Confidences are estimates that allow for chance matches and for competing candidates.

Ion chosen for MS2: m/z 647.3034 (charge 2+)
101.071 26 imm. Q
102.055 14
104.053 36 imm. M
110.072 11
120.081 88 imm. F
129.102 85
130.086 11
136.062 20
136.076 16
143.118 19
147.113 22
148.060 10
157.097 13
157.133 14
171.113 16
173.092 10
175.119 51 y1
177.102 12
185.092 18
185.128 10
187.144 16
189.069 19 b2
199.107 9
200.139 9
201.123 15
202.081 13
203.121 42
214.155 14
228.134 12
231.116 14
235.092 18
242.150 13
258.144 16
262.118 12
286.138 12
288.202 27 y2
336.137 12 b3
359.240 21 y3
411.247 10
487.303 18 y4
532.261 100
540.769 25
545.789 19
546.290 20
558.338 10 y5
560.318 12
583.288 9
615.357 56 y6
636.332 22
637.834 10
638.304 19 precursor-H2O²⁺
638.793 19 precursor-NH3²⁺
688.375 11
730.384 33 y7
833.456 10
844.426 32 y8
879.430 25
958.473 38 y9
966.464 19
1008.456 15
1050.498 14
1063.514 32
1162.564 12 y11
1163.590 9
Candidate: MGFNNDGAQALR
ID confidence: high
Could also be: none close
Mods: none | Elemental formula: C53H84N18O18S | Calculated mass: 1292.5932 Da | Share of listed intensity explained: 37% | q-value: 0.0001

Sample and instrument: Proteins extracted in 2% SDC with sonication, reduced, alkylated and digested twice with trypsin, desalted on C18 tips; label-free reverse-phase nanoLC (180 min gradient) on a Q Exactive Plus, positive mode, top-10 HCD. Recorded for this sample: organism: Synechococcus; treatment: cyanophage infection. For digestion, trypsin was used. Frag. method: HCD.